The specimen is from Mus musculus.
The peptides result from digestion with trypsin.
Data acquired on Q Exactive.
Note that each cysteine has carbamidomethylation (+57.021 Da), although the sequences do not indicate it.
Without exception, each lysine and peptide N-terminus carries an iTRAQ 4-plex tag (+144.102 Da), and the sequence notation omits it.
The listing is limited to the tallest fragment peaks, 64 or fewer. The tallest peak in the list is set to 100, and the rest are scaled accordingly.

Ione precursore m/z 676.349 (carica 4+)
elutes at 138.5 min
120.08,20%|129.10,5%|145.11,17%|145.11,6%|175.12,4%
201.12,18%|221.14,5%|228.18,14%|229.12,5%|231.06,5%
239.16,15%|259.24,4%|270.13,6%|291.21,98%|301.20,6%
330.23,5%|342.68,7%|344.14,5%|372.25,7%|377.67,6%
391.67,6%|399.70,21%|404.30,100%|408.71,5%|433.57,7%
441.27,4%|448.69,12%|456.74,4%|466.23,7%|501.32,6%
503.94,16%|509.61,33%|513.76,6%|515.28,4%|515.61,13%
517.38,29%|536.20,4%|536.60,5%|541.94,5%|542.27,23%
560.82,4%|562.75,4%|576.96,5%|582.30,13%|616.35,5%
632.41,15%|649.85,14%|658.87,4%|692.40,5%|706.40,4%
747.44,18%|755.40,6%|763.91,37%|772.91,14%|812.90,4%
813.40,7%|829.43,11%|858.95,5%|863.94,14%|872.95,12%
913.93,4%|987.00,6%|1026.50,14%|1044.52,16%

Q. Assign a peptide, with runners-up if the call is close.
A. ARS(ph)NENLDKIDMSLDDIIK
Reliability: 0.99

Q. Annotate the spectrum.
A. 145.11 (intact tag), 201.12 (SL internal), 221.14 (b3-H3PO4(2+)), 229.12 (LD internal), 231.06 (DD internal), 270.13 (b3(2+)), 291.21 (y1), 342.68 (b5-H3PO4(2+)), 344.14 (LDD internal), 372.25 (b2), 391.67 (b5(2+)), 399.70 (b6-H3PO4(2+)), 404.30 (y2), 441.27 (b3-H3PO4), 448.69 (b6(2+)), 466.23 (b9(3+)), 501.32 (LDK internal), 503.94 (b10(3+)), 513.76 (b8-H3PO4(2+)), 517.38 (y3), 542.27 (b11(3+)), 562.75 (b8(2+)), 616.35 (DKID internal), 632.41 (y4), 649.85 (b9-H3PO4(2+)), 706.40 (b10-H3PO4(2+)), 747.44 (y5), 755.40 (b10(2+)), 763.91 (b11-H3PO4(2+)), 812.90 (b11(2+)), 813.40 (b11(2+) iso1), 829.43 (b12-H3PO4(2+)), 872.95 (b13-H3PO4(2+)), 987.00 (b15-H3PO4(2+)), 1026.50 (b8-H3PO4), 1044.52 (b16-H3PO4(2+))

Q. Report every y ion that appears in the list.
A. y1, y2, y3, y4 and y5.

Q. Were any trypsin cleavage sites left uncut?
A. 2; cleavage was missed after R2 and K9.

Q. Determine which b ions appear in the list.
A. b2, b3, b5, b6, b8, b9, b10 and b11.